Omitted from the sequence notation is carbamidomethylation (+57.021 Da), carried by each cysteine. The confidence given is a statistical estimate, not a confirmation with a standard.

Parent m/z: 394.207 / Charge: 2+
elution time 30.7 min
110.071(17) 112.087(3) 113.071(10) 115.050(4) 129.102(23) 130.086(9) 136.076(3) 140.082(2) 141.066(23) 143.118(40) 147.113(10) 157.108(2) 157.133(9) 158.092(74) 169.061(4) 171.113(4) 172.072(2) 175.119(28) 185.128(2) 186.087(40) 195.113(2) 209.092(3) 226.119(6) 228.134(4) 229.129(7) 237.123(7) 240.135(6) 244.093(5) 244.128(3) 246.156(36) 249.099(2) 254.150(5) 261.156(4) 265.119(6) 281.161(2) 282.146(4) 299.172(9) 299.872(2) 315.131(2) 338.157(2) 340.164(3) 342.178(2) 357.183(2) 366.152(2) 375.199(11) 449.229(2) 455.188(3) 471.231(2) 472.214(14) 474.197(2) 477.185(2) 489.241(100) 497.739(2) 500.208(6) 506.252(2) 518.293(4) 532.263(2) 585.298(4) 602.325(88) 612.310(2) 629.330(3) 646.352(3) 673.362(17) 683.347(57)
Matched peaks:
175.119,y1 +R
246.156,y2 +A
375.199,y3 +E
489.241,y4 +N
602.325,y5 +I
673.362,y6 +A
186.087,b2 +NA
299.172,b3 +I
157.108,y1-H2O
229.129,y2-NH3
471.231,y4-H2O
472.214,y4-NH3
585.298,y5-NH3
169.061,b2-NH3
281.161,b3-H2O
282.146,b3-NH3
158.092,a2
157.133,AI-CO internal
185.128,AI internal
228.134,IN internal
244.093,NE internal
315.131,NEA internal
112.087,imm. R-NH3
First choice: NAINEAR, high, 99%
Formula: C31H54N12O12; Theoretical neutral mass: 786.3984 Da; Share of listed intensity explained: 61%; Cleavages seen: 6 of 6; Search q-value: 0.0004; Protein: 3-methyl-2-oxobutanoate dehydrogenase subunit VorB (vorB, A0A857DJL7); Protein's organism: Dehalobacter restrictus; Order not shown by the fragments: none

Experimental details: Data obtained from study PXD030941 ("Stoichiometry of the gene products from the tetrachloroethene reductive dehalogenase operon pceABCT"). The sample was sourced from Dehalobacter restrictus. The proteins underwent trypsin digestion. MS/MS on Orbitrap Exploris 480, fragmentation by HCD.